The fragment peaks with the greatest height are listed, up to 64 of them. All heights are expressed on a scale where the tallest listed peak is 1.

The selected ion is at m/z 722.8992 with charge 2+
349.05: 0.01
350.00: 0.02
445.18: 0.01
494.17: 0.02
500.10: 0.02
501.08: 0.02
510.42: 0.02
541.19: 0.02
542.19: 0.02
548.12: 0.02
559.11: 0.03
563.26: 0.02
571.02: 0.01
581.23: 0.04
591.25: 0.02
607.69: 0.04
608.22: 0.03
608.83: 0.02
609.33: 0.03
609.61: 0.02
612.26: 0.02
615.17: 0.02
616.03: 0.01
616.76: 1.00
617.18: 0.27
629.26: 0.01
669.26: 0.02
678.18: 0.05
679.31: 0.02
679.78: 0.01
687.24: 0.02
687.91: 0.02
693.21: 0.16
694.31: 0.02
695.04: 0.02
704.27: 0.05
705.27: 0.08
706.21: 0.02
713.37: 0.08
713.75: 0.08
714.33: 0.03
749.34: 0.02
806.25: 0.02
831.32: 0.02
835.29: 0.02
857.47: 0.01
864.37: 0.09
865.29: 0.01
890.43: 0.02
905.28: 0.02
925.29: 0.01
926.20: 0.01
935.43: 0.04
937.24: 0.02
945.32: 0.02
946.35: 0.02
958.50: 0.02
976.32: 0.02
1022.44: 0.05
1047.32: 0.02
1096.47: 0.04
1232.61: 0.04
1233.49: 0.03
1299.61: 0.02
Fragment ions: 864.37 = y8, 935.43 = y9 +A, 1022.44 = y10 +S, 1232.61 = y12 +PL, 616.76 = y12²⁺, 581.23 = b6, 1096.47 = b11, 678.18 = b7-H2O, 713.75 = prec-H2O²⁺, 865.29 = y8 13C, 1233.49 = y12 13C
Potential peptides:
1. VLPLSAN(deam)ETAVTTK (prob. 98%)
Modified residues: deamidation on N7
Chemical formula: C63H109N15O23
Theoretical neutral mass: 1443.7821 Da
Precursor mass error: +1.2 ppm
Matched intensity: 48%
Backbone bonds with an ion: 5 of 13
Order not fixed by the main ion series: V1-L2, P3-L4, N7-V11, T12-K14

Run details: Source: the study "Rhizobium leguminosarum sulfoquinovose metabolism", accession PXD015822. Sample from Rhizobium cf. leguminosarum. Sample conditions: material: whole cell lysate; treatment: sulfoquinovose. Proteins were proteolysed with trypsin. For these measurements the instrument was LTQ Orbitrap Elite and fragmentation was done by CID. MS2 resolution: low (0.5 m/z tolerance).